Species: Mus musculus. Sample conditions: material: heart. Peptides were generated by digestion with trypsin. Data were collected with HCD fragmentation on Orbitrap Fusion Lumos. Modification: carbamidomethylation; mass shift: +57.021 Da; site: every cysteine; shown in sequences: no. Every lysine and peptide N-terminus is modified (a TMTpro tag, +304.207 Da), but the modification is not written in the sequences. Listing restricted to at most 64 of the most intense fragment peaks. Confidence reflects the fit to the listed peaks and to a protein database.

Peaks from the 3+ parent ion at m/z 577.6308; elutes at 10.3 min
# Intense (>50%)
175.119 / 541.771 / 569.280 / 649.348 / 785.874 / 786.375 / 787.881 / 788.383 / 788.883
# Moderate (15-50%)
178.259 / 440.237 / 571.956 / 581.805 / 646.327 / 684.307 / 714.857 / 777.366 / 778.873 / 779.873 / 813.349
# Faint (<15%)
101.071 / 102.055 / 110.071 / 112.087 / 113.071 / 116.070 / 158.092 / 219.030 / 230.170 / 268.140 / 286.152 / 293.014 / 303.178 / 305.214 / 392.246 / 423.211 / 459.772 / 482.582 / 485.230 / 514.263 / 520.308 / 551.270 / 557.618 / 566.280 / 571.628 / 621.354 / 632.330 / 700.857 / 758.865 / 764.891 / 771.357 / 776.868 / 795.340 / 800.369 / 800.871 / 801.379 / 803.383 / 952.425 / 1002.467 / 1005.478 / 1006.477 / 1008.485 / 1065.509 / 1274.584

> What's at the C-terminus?
That is arginine (R).

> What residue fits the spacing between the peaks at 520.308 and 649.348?
Spacing 129.040 -> glutamate (E), residue mass 129.043.

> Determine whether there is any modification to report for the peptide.
No, none to report.

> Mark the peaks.
* 175.12 = y1
* 303.18 = y2
* 440.24 = y3
* 569.28 = y4
* 684.31 = y5
* 813.35 = y6
* 485.23 = y7^2
* 541.77 = y8^2
* 392.25 = b1
* 520.31 = b2
* 649.35 = b3
* 459.77 = b5^2
* 581.81 = b7^2
* 646.33 = b8^2
* 714.86 = b9^2
* 158.09 = y1-NH3
* 286.15 = y2-NH3
* 423.21 = y3-NH3
* 551.27 = y4-H2O
* 795.34 = y6-H2O
* 952.43 = y7-NH3
* 1065.51 = y8-NH3
* 621.35 = a3
* 571.63 = parent-H2O^3
* 571.96 = parent-NH3^3
* 514.26 = internal LRED
* 101.07 = immonium Q
* 102.06 = immonium E
* 110.07 = immonium H
* 112.09 = immonium R-NH3
* 305.21 = cleaved tag

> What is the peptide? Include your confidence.
SQELREDEHQR
Estimated probability: 99%